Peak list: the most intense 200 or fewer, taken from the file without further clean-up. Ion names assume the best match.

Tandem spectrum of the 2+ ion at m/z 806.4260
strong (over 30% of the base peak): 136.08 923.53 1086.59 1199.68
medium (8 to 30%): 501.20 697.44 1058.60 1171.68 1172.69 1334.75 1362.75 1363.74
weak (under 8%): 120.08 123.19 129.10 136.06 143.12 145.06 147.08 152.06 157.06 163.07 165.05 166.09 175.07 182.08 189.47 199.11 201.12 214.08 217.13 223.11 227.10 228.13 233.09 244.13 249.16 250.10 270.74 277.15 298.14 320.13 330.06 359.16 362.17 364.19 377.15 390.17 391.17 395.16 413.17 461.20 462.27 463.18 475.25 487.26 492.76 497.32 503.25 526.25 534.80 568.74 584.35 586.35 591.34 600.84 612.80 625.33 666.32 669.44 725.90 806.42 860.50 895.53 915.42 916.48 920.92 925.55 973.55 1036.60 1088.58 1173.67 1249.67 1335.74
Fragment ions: 1199.68 (b11), 1086.59 (b10), 923.53 (b9), 136.08 (imm Y), 697.44 (b7), 1058.60 (a10), 1171.68 (a11), 1362.75 (b12), 1334.75 (a12), 1363.74 (b12 isotope), 1172.69 (a11 isotope), 669.44 (a7), 250.10 (y3), 175.07 (SS internal), 390.17 (PEY internal), 277.15 (YL internal), 227.10 (PE internal), 163.07 (y2), 249.16 (YL-CO internal), 395.16 (y4-H2O), 413.17 (y4), 503.25 (LPEY internal), 915.42 (y8), 462.27 (b9 2+), 895.53 (a9), 147.08 (SS-CO internal), 591.34 (b11-H2O 2+), 584.35 (b6), 534.80 (b10-H2O 2+), 526.25 (y5), 497.32 (b5), 364.19 (LYS internal), 145.06 (y2-H2O), 199.11 (PE-CO internal), 201.12 (SL internal), 157.06 (SS-H2O internal), 143.12 (a2), 228.13 (b3), 391.17 (PEY internal isotope)
Proposed sequence: GLGLRSLPEYLYSSG
Estimated probability: 0.99
Competing matches: n/a
Mods: none; Cleavages seen: 9 of 14; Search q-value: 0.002; Protein: Acyl-coenzyme A thioesterase MBLAC2 (MBLAC2, Q68D91); Protein positions: 47-61; Taxon: Homo sapiens; Measured neutral mass: 1610.837 Da; Residues whose order the peaks leave open: G1-G3, L4-R5, P8-E9, S14-G15

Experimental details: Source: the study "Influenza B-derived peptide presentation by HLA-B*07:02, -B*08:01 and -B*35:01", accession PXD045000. The sample under study is from Homo sapiens. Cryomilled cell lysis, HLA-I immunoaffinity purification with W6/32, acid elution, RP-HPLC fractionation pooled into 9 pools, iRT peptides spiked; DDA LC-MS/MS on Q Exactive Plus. Sample details: strain: C1R.B*35:01; material: B-lymphoblastoid cells; genotype: transfected with HLA-B*35:01; treatment: uninfected; extract: HLA class I peptides immunopurified with W6/32 antibody; fraction: pool 2. Data were acquired on peptides that had not been treated with a protease.